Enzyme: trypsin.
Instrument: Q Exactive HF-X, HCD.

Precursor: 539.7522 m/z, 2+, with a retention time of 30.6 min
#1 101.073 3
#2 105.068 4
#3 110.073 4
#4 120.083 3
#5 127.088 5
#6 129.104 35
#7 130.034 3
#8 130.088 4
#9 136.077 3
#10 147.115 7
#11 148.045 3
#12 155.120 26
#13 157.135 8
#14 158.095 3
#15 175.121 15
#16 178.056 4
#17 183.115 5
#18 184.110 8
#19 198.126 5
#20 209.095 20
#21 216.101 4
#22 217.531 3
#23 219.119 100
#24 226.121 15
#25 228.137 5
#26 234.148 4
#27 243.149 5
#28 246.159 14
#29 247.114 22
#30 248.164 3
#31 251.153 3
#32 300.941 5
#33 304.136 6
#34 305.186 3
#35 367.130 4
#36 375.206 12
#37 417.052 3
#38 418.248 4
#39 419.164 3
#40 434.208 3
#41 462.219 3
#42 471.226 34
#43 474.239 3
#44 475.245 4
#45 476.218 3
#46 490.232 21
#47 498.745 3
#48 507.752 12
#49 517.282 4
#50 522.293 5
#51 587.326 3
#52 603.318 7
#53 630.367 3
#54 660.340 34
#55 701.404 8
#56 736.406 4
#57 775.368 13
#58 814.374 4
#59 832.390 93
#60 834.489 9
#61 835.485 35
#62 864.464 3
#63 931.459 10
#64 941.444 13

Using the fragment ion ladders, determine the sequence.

Precursor m/z 539.7522 at 2+ works out to 1077.490 Da neutral mass.

y-ion ladder, read starting at the C-terminus, from H2O plus a proton (19.018):
y1 175.121: +156.103 = R
y2 246.159: +71.038 = A
y3 375.206: +129.047 = E
y4 490.232: +115.026 = D
y5 603.318: +113.086 = L/I
y6 660.340: +57.022 = G
y7 775.368: +115.028 = D
y8 832.390: +57.022 = G
y9 931.459: +99.069 = V
What is left from the last y ion to MH+: 147.04 = M(+15.99)

b ions in order from the N-terminus, measured from a proton (1.007):
b2 247.114: +246.107 = perhaps M(+15.99) + V (order unknown)
b3 304.136: +57.022 = G
b4 419.164: +115.028 = D

Peptide: M(+15.99)VGDGIDEAR | calculated mass: 1077.476 Da. The steps do not tell L from I, so the letters chosen there are not shown by the ladders.

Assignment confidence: 0.99
Labelled peaks: 175.121 y1 | 246.159 y2 | 375.206 y3 | 490.232 y4 | 603.318 y5 | 660.340 y6 | 775.368 y7 | 832.390 y8 | 931.459 y9 | 247.114 b2 | 304.136 b3 | 419.164 b4 | 158.095 y1-NH3 | 814.374 y8-H2O | 183.115 b2-CH4SO | 219.119 a2 | 507.752 precursor-CH4SO^2